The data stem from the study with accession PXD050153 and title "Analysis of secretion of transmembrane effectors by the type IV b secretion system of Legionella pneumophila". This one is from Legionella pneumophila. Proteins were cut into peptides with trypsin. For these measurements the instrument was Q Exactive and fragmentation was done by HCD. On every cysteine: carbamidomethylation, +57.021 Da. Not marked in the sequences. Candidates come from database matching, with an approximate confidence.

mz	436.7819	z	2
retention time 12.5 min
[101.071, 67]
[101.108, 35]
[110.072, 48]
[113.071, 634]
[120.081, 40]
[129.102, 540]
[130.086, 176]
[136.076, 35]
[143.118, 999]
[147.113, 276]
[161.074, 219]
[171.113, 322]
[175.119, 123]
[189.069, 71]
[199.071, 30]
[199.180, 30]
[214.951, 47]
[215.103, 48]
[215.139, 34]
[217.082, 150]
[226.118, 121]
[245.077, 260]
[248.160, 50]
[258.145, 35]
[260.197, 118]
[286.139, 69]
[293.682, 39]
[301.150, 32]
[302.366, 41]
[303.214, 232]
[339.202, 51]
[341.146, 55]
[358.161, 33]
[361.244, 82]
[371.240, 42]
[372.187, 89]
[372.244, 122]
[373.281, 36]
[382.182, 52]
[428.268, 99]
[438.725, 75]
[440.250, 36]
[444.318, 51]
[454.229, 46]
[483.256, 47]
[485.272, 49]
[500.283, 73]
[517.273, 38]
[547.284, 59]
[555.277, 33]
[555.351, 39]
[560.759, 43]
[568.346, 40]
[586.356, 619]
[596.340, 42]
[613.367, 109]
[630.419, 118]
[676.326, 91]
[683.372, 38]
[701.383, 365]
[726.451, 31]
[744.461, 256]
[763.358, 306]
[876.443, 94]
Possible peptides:
1. KNSVAILK, probability 99%
Modified residues: none; Calculated monoisotopic mass: 871.5491 Da; Bond coverage: 6 of 7; Precursor neutral mass: 871.549 Da; Specificity: one end was not made by the enzyme
Annotated peaks: y1 +K 147.113, y2 +L 260.197, y3 +I 373.281, y4 +A 444.318, y6 +SV 630.419, y7 +N 744.461, b5 500.283, b6 +I 613.367, b7 +L 726.451, y1-H2O 129.102, y1-NH3 130.086, b2-NH3 226.118, b5-NH3 483.256, b6-NH3 596.340, a1 101.108, precursor-NH3++ 428.268